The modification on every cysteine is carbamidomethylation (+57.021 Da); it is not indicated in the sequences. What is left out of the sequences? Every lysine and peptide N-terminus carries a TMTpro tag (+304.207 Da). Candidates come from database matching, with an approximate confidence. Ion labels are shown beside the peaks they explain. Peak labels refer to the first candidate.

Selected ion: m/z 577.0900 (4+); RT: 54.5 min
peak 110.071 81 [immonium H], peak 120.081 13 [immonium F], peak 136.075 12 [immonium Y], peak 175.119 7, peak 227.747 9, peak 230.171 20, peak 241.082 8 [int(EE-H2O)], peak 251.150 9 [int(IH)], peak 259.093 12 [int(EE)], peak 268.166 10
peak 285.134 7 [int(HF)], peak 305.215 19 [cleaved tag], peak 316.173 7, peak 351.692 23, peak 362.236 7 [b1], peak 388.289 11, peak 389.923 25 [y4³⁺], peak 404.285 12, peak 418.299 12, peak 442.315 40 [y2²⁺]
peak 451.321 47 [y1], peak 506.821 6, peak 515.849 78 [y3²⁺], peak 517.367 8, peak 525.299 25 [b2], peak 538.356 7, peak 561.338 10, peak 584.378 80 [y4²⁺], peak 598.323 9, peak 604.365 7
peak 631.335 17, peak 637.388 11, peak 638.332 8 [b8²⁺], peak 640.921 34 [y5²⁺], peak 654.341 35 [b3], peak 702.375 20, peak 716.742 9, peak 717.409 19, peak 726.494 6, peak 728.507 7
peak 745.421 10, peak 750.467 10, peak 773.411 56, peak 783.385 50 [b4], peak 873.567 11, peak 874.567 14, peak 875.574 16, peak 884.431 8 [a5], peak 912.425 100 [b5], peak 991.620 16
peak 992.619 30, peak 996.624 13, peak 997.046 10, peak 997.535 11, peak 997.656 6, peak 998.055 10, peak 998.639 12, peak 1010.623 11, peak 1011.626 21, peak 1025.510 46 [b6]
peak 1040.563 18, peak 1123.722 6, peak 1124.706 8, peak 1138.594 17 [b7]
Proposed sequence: GYEEEIIHFKK (high, 99%)
Modifications: only the fixed ones; Elemental formula: C89[13C]21H172N18[15N]6O28; Explained intensity: 59%; Backbone bonds with an ion: 10 of 10; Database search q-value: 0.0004; Protein's organism: Homo sapiens; Residues whose order the peaks leave open: none

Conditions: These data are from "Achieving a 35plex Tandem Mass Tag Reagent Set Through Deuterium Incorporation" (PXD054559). This sample is of Homo sapiens origin. Proteins were proteolysed with trypsin. The fragments were produced by HCD.